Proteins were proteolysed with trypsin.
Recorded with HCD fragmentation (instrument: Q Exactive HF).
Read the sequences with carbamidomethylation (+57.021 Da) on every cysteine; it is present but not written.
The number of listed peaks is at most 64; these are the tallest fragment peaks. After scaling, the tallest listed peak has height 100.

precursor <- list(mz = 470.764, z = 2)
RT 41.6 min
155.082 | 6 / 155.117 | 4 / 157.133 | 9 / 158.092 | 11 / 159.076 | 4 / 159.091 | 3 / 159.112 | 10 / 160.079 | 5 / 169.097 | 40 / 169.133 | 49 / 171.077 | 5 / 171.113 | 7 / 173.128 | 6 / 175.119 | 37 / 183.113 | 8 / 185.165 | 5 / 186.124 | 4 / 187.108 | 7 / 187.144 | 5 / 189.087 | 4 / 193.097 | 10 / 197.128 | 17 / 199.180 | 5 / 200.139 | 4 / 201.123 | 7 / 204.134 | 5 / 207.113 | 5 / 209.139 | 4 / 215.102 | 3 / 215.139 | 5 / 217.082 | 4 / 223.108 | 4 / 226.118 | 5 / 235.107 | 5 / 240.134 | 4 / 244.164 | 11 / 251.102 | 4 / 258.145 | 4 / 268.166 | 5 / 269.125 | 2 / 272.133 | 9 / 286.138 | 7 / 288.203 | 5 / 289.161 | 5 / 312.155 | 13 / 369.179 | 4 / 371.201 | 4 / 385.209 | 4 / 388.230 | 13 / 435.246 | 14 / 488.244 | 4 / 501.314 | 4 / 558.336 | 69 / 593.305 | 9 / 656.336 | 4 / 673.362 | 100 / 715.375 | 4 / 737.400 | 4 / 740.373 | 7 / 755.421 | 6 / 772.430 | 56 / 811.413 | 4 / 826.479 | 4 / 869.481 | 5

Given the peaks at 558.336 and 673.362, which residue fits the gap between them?
The step is 115.026; aspartate (D) has residue mass 115.027 and matches it.

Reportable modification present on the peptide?
Modifications to report: none.

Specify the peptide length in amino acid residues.
Residue count: 9.

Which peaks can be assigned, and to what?
y1 at 175.12, y2 at 289.16, y3 at 388.23, y4 at 501.31, y5 at 558.34, y6 at 673.36, y7 at 772.43, y8 at 869.48, y8²⁺ at 435.25, b2 at 169.10, b3 at 268.17, y1-NH3 at 158.09, y2-NH3 at 272.13, y3-NH3 at 371.20, y6-NH3 at 656.34, int. PV-CO at 169.13, int. GI at 171.11, int. VD-CO at 187.11, int. PV at 197.13, int. VD at 215.10, int. DGI at 286.14, int. PVD at 312.16, int. PVDG at 369.18, int. VDGI at 385.21

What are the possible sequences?
APVDGIVNR
Certainty: 99%